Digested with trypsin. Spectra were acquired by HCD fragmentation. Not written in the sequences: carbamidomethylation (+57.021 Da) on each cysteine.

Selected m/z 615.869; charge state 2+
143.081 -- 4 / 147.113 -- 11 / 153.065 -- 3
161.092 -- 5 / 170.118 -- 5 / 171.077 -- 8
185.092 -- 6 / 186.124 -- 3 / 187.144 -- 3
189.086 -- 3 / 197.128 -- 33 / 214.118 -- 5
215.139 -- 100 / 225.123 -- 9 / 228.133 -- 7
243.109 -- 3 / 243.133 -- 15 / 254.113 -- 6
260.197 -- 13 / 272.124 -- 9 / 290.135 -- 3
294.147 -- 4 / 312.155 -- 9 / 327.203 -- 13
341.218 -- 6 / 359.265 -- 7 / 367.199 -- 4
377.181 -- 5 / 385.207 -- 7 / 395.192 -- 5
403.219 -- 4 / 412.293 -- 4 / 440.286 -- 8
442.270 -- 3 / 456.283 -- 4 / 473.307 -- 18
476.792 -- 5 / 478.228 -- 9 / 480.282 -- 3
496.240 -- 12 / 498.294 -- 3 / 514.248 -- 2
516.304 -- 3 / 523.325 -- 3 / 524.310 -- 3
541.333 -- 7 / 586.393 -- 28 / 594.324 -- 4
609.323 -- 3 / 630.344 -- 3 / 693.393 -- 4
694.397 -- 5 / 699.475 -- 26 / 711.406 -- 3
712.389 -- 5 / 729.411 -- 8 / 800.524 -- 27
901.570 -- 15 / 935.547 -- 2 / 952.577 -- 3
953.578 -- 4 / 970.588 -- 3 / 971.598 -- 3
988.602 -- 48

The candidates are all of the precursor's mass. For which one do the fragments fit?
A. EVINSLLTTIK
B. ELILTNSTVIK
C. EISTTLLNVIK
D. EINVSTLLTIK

EISTTLLNVIK, option C. Number of matched b and y ions: 2 for A, 5 for B, 10 for C and 4 for D.

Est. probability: 99%
Peak labels: 147.113 y1, 161.092 int. ST-28, 171.077 int. ST-18, 186.124 int. NV-28, 189.086 int. ST, 214.118 int. NV, 215.139 a2, 225.123 b2-18, 228.133 int. LN, 243.133 b2, 260.197 y2, 272.124 int. STT-18, 290.135 int. STT, 312.155 b3-18, 327.203 int. LNV, 341.218 int. LLN, 359.265 y3, 403.219 int. ISTT, 440.286 int. LLNV, 456.283 y4-17, 473.307 y4, 514.248 b5-18, 586.393 y5, 699.475 y6, 800.524 y7, 901.570 y8, 970.588 y9-18, 971.598 y9-18+i, 988.602 y9